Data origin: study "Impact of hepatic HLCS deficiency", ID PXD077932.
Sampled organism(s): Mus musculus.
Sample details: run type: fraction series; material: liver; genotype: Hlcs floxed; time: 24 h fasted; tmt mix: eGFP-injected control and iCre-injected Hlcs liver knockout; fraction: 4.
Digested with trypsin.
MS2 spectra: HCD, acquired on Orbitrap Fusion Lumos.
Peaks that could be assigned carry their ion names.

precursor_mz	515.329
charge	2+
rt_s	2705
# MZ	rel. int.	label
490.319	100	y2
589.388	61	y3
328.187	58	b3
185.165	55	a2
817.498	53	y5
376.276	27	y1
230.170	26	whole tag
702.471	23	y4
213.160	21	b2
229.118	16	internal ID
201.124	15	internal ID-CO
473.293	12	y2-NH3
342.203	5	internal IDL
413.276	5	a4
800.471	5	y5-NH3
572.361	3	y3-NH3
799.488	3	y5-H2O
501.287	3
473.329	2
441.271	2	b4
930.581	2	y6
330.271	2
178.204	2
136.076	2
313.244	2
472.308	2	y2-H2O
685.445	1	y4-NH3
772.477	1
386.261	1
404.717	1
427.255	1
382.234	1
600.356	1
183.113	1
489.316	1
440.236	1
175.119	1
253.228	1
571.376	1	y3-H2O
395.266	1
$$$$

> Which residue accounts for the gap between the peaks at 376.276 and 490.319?
The gap is 114.043, which matches asparagine (N), residue mass 114.043.

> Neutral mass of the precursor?
Subtract 1.00728 from the m/z and multiply the result by 2: 1028.643 Da.

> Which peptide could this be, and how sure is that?
VIDLVNK[TMT6plex]
Certainty: 99%
Competing matches: none

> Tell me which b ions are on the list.
b2, b3 and b4.

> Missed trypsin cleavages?
No missed cleavages.

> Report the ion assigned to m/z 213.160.
mz=213.160; ion=b2; description=the first 2 residues (VI), charge 1+